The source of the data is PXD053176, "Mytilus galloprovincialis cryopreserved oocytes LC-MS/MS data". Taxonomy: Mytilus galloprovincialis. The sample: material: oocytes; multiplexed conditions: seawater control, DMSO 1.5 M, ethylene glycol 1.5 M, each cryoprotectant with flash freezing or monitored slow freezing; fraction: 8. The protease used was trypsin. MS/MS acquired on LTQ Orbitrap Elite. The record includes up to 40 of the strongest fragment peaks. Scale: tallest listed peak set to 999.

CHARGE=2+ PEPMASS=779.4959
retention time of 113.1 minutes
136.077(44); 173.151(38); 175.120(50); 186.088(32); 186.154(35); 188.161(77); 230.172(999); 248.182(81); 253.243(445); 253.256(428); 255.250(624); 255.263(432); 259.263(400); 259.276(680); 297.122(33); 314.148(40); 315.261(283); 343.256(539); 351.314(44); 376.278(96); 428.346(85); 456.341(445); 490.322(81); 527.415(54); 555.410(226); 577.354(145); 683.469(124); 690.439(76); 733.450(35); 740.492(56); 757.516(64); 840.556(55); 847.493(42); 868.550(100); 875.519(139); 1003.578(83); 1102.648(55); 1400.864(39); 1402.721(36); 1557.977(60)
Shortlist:
1. (+229.16)-LLVQGQLSNK(+229.16) - confident, 99%
Elemental formula: C64[13C]8H126N16[15N]2O19 | Matched intensity: 51% | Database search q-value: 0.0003 | Source protein: Single-stranded DNA-binding protein (MGAL_10B085049, A0A8B6HJ84) | Precursor neutral mass: 1556.977 Da
Fragment ions: {"tag ion": 230.17, "internal-QGQ": 314.15, "a1": 315.26, "b1": 343.26, "y1": 376.28, "a2": 428.35, "b2": 456.34, "y2": 490.32, "a3": 527.42, "b3": 555.41, "y3": 577.35, "b4": 683.47, "y4": 690.44, "b5": 740.49, "a6": 840.56, "b6": 868.55, "y6": 875.52, "y7": 1003.58, "y8": 1102.65, "p": 1557.98}